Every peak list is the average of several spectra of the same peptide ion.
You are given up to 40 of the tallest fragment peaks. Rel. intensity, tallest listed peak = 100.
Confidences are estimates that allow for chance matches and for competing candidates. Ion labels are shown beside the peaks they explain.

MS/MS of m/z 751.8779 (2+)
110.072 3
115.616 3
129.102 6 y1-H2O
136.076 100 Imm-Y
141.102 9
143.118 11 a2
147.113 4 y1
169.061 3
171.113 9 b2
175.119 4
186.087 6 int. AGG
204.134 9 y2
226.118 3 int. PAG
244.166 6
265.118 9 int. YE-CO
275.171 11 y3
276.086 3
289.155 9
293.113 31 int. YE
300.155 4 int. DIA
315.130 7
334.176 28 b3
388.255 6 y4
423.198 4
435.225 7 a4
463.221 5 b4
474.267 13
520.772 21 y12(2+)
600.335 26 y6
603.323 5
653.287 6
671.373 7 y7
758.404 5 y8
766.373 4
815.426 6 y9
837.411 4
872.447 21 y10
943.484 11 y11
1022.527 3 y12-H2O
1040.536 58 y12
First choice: GLYEPAGGSAPDIAGK
Conf.: 99%
Other contenders: -
PTMs: none
Theoretical neutral mass: 1501.7413 Da
Share of listed intensity explained: 83%
Backbone bonds with an ion: 13 of 15
Residues the ladder does not order: G1-L2, P11-D12

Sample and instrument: Sample species: Escherichia coli. MS/MS fragmentation: HCD.